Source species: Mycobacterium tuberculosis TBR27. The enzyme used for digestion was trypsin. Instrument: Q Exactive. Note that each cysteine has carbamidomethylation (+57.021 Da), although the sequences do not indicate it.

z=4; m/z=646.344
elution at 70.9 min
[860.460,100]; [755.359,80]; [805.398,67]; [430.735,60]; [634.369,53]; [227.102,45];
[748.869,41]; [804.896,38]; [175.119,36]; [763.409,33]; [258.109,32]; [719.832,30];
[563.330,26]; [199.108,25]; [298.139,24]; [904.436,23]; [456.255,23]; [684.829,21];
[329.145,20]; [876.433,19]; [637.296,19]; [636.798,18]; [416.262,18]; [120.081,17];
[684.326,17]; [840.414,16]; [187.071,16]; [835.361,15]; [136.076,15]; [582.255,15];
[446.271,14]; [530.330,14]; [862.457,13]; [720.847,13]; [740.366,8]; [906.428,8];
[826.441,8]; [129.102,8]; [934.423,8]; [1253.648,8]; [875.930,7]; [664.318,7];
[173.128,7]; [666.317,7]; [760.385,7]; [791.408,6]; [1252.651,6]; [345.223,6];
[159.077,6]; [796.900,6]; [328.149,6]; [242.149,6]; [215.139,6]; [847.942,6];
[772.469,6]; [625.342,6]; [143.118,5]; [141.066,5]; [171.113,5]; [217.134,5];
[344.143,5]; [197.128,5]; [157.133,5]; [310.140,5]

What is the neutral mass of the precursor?
(m/z − 1.00728) × 4 = 2581.347 Da.

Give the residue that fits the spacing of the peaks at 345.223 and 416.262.
Gap: 71.039 | Match: alanine (A) | Residue mass: 71.037

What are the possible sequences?
RLADQKNPETLDDLLPEAFAVAR
Probability: 99%

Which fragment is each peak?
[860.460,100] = y8+; [755.359,80] = ?; [805.398,67] = ?; [430.735,60] = y8++; [634.369,53] = y6+; [227.102,45] = PE internal;
[748.869,41] = b13++; [804.896,38] = ?; [175.119,36] = y1+; [763.409,33] = y7+; [258.109,32] = ?; [719.832,30] = ?;
[563.330,26] = y5+; [199.108,25] = PE-CO internal; [298.139,24] = PEA internal; [904.436,23] = ?; [456.255,23] = b4+; [684.829,21] = ?;
[329.145,20] = ?; [876.433,19] = ?; [637.296,19] = ?; [636.798,18] = ?; [416.262,18] = y4+; [120.081,17] = immonium F;
[684.326,17] = ?; [840.414,16] = ?; [187.071,16] = AD internal; [835.361,15] = ?; [136.076,15] = ?; [582.255,15] = ?;
[446.271,14] = ?; [530.330,14] = ?; [862.457,13] = ?; [720.847,13] = ?; [740.366,8] = b13-NH3++; [906.428,8] = ?;
[826.441,8] = b7+; [129.102,8] = ?; [934.423,8] = ?; [1253.648,8] = ?; [875.930,7] = ?; [664.318,7] = ?;
[173.128,7] = ?; [666.317,7] = ?; [760.385,7] = ?; [791.408,6] = ?; [1252.651,6] = ?; [345.223,6] = y3+;
[159.077,6] = AD-CO internal; [796.900,6] = b14-NH3++; [328.149,6] = PET internal; [242.149,6] = AVA internal; [215.139,6] = TL internal; [847.942,6] = ?;
[772.469,6] = ?; [625.342,6] = ?; [143.118,5] = AV-CO internal; [141.066,5] = ?; [171.113,5] = AV internal; [217.134,5] = ?;
[344.143,5] = LDD internal; [197.128,5] = TL-H2O internal; [157.133,5] = ?; [310.140,5] = PET-H2O internal

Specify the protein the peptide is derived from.
Protein translocase subunit SecA 1 (secA1, P9WGP5), residues 49 to 71.